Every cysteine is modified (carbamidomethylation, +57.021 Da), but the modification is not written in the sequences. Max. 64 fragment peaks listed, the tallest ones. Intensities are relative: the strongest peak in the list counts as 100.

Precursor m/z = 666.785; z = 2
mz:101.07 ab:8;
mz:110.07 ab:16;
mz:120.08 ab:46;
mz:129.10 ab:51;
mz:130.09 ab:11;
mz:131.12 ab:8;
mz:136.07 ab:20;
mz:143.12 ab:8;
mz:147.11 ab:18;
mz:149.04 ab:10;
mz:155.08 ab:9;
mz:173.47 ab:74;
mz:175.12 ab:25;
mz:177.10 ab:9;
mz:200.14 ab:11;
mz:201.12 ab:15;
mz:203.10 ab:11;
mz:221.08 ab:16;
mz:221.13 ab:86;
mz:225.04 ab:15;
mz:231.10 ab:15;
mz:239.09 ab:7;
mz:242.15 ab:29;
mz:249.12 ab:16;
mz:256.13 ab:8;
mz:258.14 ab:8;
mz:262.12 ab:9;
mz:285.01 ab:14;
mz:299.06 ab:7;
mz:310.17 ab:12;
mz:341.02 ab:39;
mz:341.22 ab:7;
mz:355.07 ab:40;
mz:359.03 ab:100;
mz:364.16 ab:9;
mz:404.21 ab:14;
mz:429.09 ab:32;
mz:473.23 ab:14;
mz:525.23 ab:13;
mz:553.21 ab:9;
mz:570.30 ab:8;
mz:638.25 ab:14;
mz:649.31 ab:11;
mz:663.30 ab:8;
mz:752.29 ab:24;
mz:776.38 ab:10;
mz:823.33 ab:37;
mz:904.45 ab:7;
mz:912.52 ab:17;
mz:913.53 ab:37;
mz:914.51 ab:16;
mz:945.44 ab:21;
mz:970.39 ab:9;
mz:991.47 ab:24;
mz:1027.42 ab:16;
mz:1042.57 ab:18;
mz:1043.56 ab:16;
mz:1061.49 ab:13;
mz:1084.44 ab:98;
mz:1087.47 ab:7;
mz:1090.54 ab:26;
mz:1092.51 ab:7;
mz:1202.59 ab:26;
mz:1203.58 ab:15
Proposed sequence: TFGGFANSESCR
Match confidence: high, 99%
Chemical formula: C55H81N17O20S
Calculated monoisotopic mass: 1331.5564 Da
Intensity explained: 28%
Bond coverage: 7 of 11
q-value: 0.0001
Neutral mass: 1331.555 Da
Order not shown by the fragments: T1-F2, S8-C11
Identified fragments:
mz:101.07 ab:8 none;
mz:110.07 ab:16 none;
mz:120.08 ab:46 Imm-F;
mz:129.10 ab:51 none;
mz:130.09 ab:11 none;
mz:131.12 ab:8 none;
mz:136.07 ab:20 none;
mz:143.12 ab:8 none;
mz:147.11 ab:18 none;
mz:149.04 ab:10 none;
mz:155.08 ab:9 none;
mz:173.47 ab:74 none;
mz:175.12 ab:25 y1;
mz:177.10 ab:9 none;
mz:200.14 ab:11 none;
mz:201.12 ab:15 none;
mz:203.10 ab:11 none;
mz:221.08 ab:16 none;
mz:221.13 ab:86 a2;
mz:225.04 ab:15 none;
mz:231.10 ab:15 none;
mz:239.09 ab:7 none;
mz:242.15 ab:29 none;
mz:249.12 ab:16 b2;
mz:256.13 ab:8 none;
mz:258.14 ab:8 none;
mz:262.12 ab:9 internal FGG;
mz:285.01 ab:14 none;
mz:299.06 ab:7 none;
mz:310.17 ab:12 none;
mz:341.02 ab:39 none;
mz:341.22 ab:7 none;
mz:355.07 ab:40 none;
mz:359.03 ab:100 none;
mz:364.16 ab:9 none;
mz:404.21 ab:14 none;
mz:429.09 ab:32 none;
mz:473.23 ab:14 none;
mz:525.23 ab:13 none;
mz:553.21 ab:9 none;
mz:570.30 ab:8 none;
mz:638.25 ab:14 y5;
mz:649.31 ab:11 none;
mz:663.30 ab:8 none;
mz:752.29 ab:24 y6;
mz:776.38 ab:10 none;
mz:823.33 ab:37 y7;
mz:904.45 ab:7 none;
mz:912.52 ab:17 none;
mz:913.53 ab:37 none;
mz:914.51 ab:16 none;
mz:945.44 ab:21 none;
mz:970.39 ab:9 y8;
mz:991.47 ab:24 none;
mz:1027.42 ab:16 y9;
mz:1042.57 ab:18 none;
mz:1043.56 ab:16 none;
mz:1061.49 ab:13 none;
mz:1084.44 ab:98 y10;
mz:1087.47 ab:7 none;
mz:1090.54 ab:26 none;
mz:1092.51 ab:7 none;
mz:1202.59 ab:26 none;
mz:1203.58 ab:15 none
Likely interfering peptide: LQVSQLSDAQSR [z=2] - b2 242.15, b3 341.22, y6 663.30, y7 776.38, y9 991.47, y10 1090.54

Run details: Origin (species): Labeo rohita. Experimental condition: material: intestine tissue; treatment: vehicle (PBS injection); time: 48 hours post infection. Digest: trypsin. Instrument and fragmentation method: Orbitrap Fusion, HCD.